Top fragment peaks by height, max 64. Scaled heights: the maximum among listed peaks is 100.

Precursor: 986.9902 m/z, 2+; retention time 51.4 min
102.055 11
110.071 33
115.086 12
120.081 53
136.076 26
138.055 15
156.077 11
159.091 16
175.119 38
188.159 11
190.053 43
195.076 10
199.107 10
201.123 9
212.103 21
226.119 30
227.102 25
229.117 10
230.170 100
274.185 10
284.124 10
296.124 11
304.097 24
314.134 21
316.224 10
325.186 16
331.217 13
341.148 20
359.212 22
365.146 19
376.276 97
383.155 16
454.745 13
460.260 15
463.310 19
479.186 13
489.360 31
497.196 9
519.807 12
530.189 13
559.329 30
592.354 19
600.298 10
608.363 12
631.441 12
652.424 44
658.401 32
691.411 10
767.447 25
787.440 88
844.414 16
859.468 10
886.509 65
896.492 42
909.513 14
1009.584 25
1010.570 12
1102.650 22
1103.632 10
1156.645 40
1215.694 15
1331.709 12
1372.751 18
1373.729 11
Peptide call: [Acetyl]-M[Oxidation]NPESSIFIEDYLK[TMT6plex], probability 0.99
Calculated mass: 1971.9702 Da | Mass error: -2.2 ppm | Bonds covered: 10 of 13 | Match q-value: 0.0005 | Protein: Apolipoprotein L2 (APOL2, Q9BQE5) | Protein positions: 1-14 | Protein's organism: Homo sapiens
Annotation:
102.055	Imm-E
120.081	Imm-F
136.076	Imm-Y
190.053	b1+
230.170	cleaved tag
296.124	int(PES-H2O)
304.097	b2+
314.134	int(PES)
341.148	int(NPE)
376.276	y1+
489.360	y2+
530.189	b4+
652.424	y3+
767.447	y4+
896.492	y5+
1009.584	y6+
1156.645	y7+

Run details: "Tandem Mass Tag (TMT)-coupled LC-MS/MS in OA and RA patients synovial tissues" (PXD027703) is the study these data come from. The analysed material came from Homo sapiens. Sample details: run type: fraction series; material: synovial tissue; mixed groups: rheumatoid arthritis pools and osteoarthritis pools; extract: high pH reversed-phase peptide fraction. Peptides were generated by digestion with trypsin. The measurements used Q Exactive as the mass spectrometer and HCD for fragmentation.